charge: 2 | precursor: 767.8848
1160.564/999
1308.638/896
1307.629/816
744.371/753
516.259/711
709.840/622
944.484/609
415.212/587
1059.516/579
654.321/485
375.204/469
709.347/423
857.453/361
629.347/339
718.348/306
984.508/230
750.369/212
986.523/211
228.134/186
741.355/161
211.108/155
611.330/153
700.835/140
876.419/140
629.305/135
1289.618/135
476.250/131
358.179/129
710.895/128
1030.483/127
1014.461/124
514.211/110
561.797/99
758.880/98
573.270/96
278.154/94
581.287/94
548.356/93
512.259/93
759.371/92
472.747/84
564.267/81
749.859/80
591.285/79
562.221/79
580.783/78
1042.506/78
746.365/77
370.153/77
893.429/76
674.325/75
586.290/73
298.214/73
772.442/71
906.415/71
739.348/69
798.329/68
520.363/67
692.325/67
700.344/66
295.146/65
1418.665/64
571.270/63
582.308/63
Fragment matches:
278.154: y2
415.212: y3
516.259: y4
629.347: y5
744.371: y6
857.453: y7
944.484: y8
472.747: y8²⁺
1059.516: y9
1160.564: y10
580.783: y10²⁺
1307.629: y11
654.321: y11²⁺
718.348: y12²⁺
228.134: b2
375.204: b3
476.250: b4
591.285: b5
906.415: b8
629.305: b11²⁺
611.330: y5-H2O
1289.618: y11-H2O
1418.665: y12-NH3
709.347: y12-H2O²⁺
709.840: y12-NH3²⁺
211.108: b2-NH3
358.179: b3-NH3
573.270: b5-H2O
758.880: prec-H2O²⁺
759.371: prec-NH3²⁺
370.153: int(THM)
581.287: y10²⁺ M+1
1308.638: y11 M+1
Call: VQFTDSLDITHMK - 0.99
Chemical formula: C67H107N17O22S; Residues the ladder does not order: M12-K13

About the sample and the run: Sample species: Adineta vaga. Conditions of this sample: material: whole animal soluble protein extract. The proteins were cleaved with trypsin. Data were collected on timsTOF Pro.